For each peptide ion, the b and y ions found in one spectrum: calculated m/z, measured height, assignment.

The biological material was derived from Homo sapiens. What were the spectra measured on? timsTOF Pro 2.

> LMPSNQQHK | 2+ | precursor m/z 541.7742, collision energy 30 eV
{284.172, 135} = y2
{540.289, 226} = y4
{654.332, 173} = y5
{741.364, 308} = y6
{838.417, 999} = y7

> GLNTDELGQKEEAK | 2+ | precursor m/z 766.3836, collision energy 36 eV
{218.150, 527} = y2
{347.193, 398} = y3
{476.235, 684} = y4
{501.230, 657} = b5
{604.330, 527} = y5
{630.273, 351} = b6
{732.389, 148} = y6
{743.357, 629} = b7
{789.410, 999} = y7
{800.378, 500} = b8
{902.494, 592} = y8
{1031.537, 481} = y9
{1056.532, 222} = b10
{1146.564, 194} = y10
{1185.575, 185} = b11
{1247.611, 361} = y11
{1361.654, 398} = y12
{1385.654, 351} = b13

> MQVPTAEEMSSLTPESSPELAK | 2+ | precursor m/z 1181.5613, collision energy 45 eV
{557.275, 999} = b5
{644.361, 980} = y6
{757.355, 426} = b7
{957.489, 925} = y9
{1258.652, 777} = y12

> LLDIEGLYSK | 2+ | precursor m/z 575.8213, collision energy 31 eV
{227.175, 129} = b2
{234.145, 29} = y2
{342.202, 292} = b3
{397.208, 77} = y3
{455.286, 160} = b4
{510.292, 91} = y4
{567.314, 207} = y5
{584.329, 73} = b5
{641.350, 91} = b6
{696.356, 301} = y6
{754.435, 18} = b7
{809.440, 172} = y7
{924.467, 999} = y8
{1004.530, 60} = b9
{1037.551, 82} = y9

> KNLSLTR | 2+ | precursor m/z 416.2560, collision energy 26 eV
{243.145, 115} = b2
{276.167, 70} = y2
{356.229, 140} = b3
{389.251, 157} = y3
{476.283, 256} = y4
{589.367, 498} = y5
{657.393, 66} = b6
{703.410, 999} = y6